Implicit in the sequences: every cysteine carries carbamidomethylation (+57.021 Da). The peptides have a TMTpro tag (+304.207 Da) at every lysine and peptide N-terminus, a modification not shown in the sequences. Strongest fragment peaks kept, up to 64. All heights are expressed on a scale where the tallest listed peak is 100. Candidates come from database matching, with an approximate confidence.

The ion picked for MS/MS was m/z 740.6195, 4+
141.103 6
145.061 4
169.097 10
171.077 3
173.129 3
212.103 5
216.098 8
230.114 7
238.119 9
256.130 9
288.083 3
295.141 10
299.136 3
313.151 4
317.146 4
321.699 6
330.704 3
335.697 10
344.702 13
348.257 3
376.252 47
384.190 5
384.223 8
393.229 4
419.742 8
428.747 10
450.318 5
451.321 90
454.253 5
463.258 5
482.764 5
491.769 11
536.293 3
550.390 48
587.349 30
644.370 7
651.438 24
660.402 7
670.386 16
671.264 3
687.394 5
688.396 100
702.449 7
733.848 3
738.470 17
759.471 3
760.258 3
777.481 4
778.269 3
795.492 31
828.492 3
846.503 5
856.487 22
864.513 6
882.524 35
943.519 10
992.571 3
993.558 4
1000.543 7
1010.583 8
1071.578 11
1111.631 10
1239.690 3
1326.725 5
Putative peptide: APNTPASGAN[Deamidated]GDGSMSQTQSGSTVK
Probability: 0.90
Other contenders: none close
Elemental formula: C108[13C]14H201N31[15N]4O47S; Theoretical neutral mass: 2958.4486 Da; Intensity explained: 82%; Bond coverage: 17 of 24; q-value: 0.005; Protein match: Protease 1 (P15636); Position in protein: 287-311; Observed mass: 2958.449 Da
Explained peaks: int(PA-CO) (141.10) | int(SG) (145.06) | int(PA) (169.10) | int(PN) (212.10) | int(NT) (216.10) | int(QT) (230.11) | int(PAS-H2O) (238.12) | int(PAS) (256.13) | int(N[Deamidated]GD) (288.08) | int(PNT-H2O) (295.14) | int(SQT-H2O) (299.14) | int(PNT) (313.15) | int(SQT) (317.15) | a(1) (348.26) | b(1) (376.25) | int(NTPA) (384.19) | y(1) (451.32) | y(2) (550.39) | b(3) (587.35) | y(3) (651.44) | a(4) (660.40) | b(4)-H2O (670.39) | b(4) (688.40) | y(4) (738.47) | y(5)-H2O (777.48) | y(5) (795.49) | a(6) (828.49) | b(6) (856.49) | y(6)-H2O (864.51) | y(6) (882.52) | b(7) (943.52) | y(7)-H2O (992.57) | y(7)-NH3 (993.56) | b(8) (1000.54) | y(7) (1010.58) | b(9) (1071.58) | y(8) (1111.63) | y(9) (1239.69) | y(10) (1326.73)

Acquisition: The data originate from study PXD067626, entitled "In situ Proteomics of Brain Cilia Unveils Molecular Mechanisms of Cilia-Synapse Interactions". Organism of origin: Mus musculus. Sample conditions: extract: streptavidin-enriched biotinylated proteins. The digest was prepared with trypsin. How were the ions fragmented? By HCD.